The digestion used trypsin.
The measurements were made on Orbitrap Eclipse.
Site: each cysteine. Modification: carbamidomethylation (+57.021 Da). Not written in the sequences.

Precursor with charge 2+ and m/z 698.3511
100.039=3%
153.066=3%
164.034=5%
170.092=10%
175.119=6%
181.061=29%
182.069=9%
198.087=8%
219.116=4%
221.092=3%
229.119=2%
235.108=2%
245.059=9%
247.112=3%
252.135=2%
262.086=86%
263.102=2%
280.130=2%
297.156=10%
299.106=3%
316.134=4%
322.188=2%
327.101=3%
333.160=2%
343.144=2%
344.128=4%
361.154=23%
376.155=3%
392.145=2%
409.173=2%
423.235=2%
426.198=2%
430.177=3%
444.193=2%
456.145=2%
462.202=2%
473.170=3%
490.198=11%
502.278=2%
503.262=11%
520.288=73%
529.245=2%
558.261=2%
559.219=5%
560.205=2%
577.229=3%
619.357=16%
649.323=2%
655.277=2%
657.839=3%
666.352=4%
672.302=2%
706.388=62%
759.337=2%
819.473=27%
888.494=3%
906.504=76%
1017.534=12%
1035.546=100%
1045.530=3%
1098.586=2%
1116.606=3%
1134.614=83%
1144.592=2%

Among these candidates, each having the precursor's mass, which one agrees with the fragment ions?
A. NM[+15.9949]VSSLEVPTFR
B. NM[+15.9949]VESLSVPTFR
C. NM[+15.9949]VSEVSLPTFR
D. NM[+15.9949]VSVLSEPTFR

Answer: B

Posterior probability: 0.99
Peak labels:
* 175.119 = y1
* 322.188 = y2
* 423.235 = y3
* 520.288 = y4
* 619.357 = y5
* 706.388 = y6
* 819.473 = y7
* 906.504 = y8
* 1035.546 = y9
* 1134.614 = y10
* 262.086 = b2
* 361.154 = b3
* 490.198 = b4
* 577.229 = b5
* 502.278 = y4-H2O
* 503.262 = y4-NH3
* 888.494 = y8-H2O
* 1017.534 = y9-H2O
* 1116.606 = y10-H2O
* 198.087 = b2-CH4SO
* 245.059 = b2-NH3
* 297.156 = b3-CH4SO
* 343.144 = b3-H2O
* 344.128 = b3-NH3
* 426.198 = b4-CH4SO
* 473.170 = b4-NH3
* 559.219 = b5-H2O
* 560.205 = b5-NH3
* 672.302 = b6-H2O
* 759.337 = b7-H2O
* 333.160 = a3
* 462.202 = a4
* 666.352 = precursor-CH4SO++
* 219.116 = int. M[+15.9949]V-CO
* 229.119 = int. VE
* 247.112 = int. M[+15.9949]V
* 376.155 = int. M[+15.9949]VE